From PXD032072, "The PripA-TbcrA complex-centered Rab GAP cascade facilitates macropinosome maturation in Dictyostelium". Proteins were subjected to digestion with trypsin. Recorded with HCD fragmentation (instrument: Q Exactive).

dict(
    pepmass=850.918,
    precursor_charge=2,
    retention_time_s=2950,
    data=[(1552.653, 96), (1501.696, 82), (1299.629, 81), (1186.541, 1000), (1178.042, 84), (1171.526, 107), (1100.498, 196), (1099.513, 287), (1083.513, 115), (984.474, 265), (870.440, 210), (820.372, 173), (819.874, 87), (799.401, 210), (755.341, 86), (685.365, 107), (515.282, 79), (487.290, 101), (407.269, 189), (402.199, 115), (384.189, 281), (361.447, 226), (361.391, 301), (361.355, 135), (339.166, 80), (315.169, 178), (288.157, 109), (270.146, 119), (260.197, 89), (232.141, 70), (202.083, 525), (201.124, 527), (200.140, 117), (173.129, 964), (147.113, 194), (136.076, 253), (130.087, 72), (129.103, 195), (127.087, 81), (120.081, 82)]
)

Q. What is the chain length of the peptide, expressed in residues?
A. It has 15 residues.

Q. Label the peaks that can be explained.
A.
147.11: y1 +K
260.20: y2 +I
407.27: y3 +F
685.37: y5 +YD
799.40: y6 +N
870.44: y7 +A
984.47: y8 +N
1099.51: y9 +D
1186.54: y10 +S
1299.63: y11 +I
201.12: b2 +SI
288.16: b3 +S
402.20: b4 +N
515.28: b5 +I
129.10: y1-H2O
130.09: y1-NH3
270.15: b3-H2O
384.19: b4-H2O
173.13: a2
487.29: a5
202.08: int SN
315.17: int ISN
120.08: imm F
136.08: imm Y

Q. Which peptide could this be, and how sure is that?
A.
1) SISNISDNANYDFIK 0.99